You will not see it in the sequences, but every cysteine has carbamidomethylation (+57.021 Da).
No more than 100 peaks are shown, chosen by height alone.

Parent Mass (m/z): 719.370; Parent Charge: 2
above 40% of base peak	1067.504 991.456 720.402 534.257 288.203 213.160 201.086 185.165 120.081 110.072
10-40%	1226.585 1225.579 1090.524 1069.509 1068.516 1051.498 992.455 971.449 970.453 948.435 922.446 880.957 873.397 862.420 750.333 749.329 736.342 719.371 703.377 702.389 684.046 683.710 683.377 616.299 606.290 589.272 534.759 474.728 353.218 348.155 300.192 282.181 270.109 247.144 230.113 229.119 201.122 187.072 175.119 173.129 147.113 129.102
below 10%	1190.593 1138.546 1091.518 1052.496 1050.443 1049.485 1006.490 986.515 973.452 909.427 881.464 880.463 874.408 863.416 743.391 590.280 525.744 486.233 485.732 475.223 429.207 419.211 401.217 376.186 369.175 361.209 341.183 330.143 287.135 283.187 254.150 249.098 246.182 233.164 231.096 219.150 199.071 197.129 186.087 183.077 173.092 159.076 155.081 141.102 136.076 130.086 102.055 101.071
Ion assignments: 589.272 -> y5, 736.342 -> y6 +F, 873.397 -> y7 +H, 970.453 -> y8 +P, 485.732 -> y8²⁺, 1067.504 -> y9 +P, 534.257 -> y9²⁺, 1138.546 -> y10 +A, 1225.579 -> y11 +S, 213.160 -> b2 +VL, 300.192 -> b3 +S, 702.389 -> b7, 986.515 -> b9 +FH, 1190.593 -> b11 +FG, 102.055 -> y1-H2O, 230.113 -> y2-H2O, 231.096 -> y2-NH3, 287.135 -> y3-H2O, 1049.485 -> y9-H2O, 525.744 -> y9-NH3²⁺, 282.181 -> b3-H2O, 353.218 -> b4-H2O, 185.165 -> a2, 719.371 -> precursor²⁺, 159.076 -> int(SA), 173.129 -> int(LS-CO), 186.087 -> int(GQ), 201.122 -> int(LS), 616.299 -> int(PPHFH), 101.071 -> imm(Q), 110.072 -> imm(H), 120.081 -> imm(F), 283.187 -> b3-H2O+i, 486.233 -> y8²⁺+i, 534.759 -> y9²⁺+i, 590.280 -> y5+i, 874.408 -> y7+i, 971.449 -> y8+i, 1068.516 -> y9+i, 1226.585 -> y11+i
Rank 1: VLSAPPHFHFGQT (prob. 0.99)
Molecular formula: C68H96N18O17
Calculated monoisotopic mass: 1436.7201 Da
Cleavages seen: 9 of 12
Protein match: Elongation factor 1-gamma (EEF1G, P26641)
Observed mass: 1436.725 Da

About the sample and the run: The biological material was derived from Homo sapiens. The sample: run type: fraction series; strain: Hep3B; material: cells; health: hepatocellular carcinoma; method: Q Exactive, data-dependent LC-MS/MS; fraction: fraction 15. The fragments were produced by HCD.